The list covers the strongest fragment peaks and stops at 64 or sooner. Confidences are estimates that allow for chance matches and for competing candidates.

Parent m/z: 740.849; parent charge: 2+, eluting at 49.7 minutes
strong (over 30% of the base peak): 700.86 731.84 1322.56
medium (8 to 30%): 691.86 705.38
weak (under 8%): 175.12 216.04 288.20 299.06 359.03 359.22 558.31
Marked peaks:
| m/z | ion |
|---|---|
| 175.12 | y1 +R |
| 288.20 | y2 +L |
| 359.22 | b1 +[TMT6plex]-E |
| 558.31 | b3 +QA |
| 705.38 | b4 +F |
| 691.86 | prec-H3PO4(2+) |
| 731.84 | prec-H2O(2+) |
| 216.04 | Imm-Y(ph) |
Peptide matches:
1. [TMT6plex]-EQAFY[Phospho]NMLR (0.99)
Modifications: a TMT 6/10/11-plex tag on the N-terminus and phosphorylation on Y5; Chemical formula: C60[13C]4H99N15[15N]O20PS; Calculated mass: 1479.6784 Da; Intensity explained: 40%; Backbone bonds with an ion: 5 of 8; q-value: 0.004; Species: Homo sapiens; Precursor neutral mass: 1479.683 Da

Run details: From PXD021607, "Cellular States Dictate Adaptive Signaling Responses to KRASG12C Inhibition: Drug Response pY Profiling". Sample from Homo sapiens. Protease used: trypsin. Source instrument: Q Exactive.